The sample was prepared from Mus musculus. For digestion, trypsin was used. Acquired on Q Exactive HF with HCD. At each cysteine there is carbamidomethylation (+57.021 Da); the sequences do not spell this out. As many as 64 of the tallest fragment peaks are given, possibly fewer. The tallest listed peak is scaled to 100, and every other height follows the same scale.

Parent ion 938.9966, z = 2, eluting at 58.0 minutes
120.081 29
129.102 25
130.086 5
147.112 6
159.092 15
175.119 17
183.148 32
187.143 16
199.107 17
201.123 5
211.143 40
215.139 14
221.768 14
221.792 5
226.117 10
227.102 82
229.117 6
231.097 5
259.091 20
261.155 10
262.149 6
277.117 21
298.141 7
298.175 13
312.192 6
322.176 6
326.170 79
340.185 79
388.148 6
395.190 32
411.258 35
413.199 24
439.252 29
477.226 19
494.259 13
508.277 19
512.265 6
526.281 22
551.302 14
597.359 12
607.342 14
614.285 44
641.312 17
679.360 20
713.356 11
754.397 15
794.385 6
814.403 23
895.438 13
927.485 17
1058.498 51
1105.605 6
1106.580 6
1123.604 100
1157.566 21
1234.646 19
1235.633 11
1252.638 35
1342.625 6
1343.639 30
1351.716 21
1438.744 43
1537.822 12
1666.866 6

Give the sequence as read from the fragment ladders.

The 2+ precursor ion, m/z 938.9966, has neutral mass 1875.979 Da.

y series, reading in from the C-terminus, initial value water plus a proton (19.018):
y1 147.112: +128.094 = K
y2 261.155: +114.043 = N
y4 477.226: +216.071 = possibly D + T, or E + S (order not shown)
y5 614.285: +137.059 = H
y6 713.356: +99.071 = V
y7 814.403: +101.047 = T
y8 927.485: +113.082 = L/I
y10 1123.604: +196.119 = possibly P + V (order not shown)
y11 1252.638: +129.034 = E
y12 1351.716: +99.078 = V
y13 1438.744: +87.028 = S
y14 1537.822: +99.078 = V
y15 1666.866: +129.044 = E
What remains between the final y ion and the whole peptide (MH+)? 210.12 = possibly L/I + P (order not shown)

Series: b; read from: N-terminus; start: a proton (1.007):
b2 211.143: +210.136 = possibly L/I + P (order not shown)
b3 340.185: +129.042 = E
b4 439.252: +99.067 = V
b5 526.281: +87.029 = S
b7 754.397: +228.116 = possibly D + L/I, or E + V (order not shown)

Reading, N- to C-terminus: [gap 210.136]EVSVE[gap 196.119]LTVH[gap 216.071]NK (unresolved stretches are given as masses). I and L are not distinguished.

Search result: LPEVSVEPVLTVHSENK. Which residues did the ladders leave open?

LP weighs 210.137, for the gap of 210.136.
PV weighs 196.121, for the gap of 196.119.
SE weighs 216.075, for the gap of 216.071.
Total: 1875.994 Da calculated, 1875.979 Da from the precursor.

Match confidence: almost certain
Peak assignments:
129.102 → y1-H2O
130.086 → y1-NH3
147.112 → y1
183.148 → a2
187.143 → internal-LT-CO
199.107 → internal-PE-CO
201.123 → internal-TV
211.143 → b2
215.139 → internal-LT
227.102 → internal-PE
229.117 → internal-EV
261.155 → y2
312.192 → a3
322.176 → b3-H2O
326.170 → internal-PEV
340.185 → b3
411.258 → a4
413.199 → internal-PEVS
439.252 → b4
477.226 → y4
508.277 → b5-H2O
512.265 → internal-PEVSV
526.281 → b5
607.342 → b6-H2O
614.285 → y5
641.312 → internal-PEVSVE
713.356 → y6
754.397 → b7
814.403 → y7
927.485 → y8
1105.605 → y10-H2O
1106.580 → y10-NH3
1123.604 → y10
1234.646 → y11-H2O
1235.633 → y11-NH3
1252.638 → y11
1351.716 → y12
1438.744 → y13
1537.822 → y14
1666.866 → y15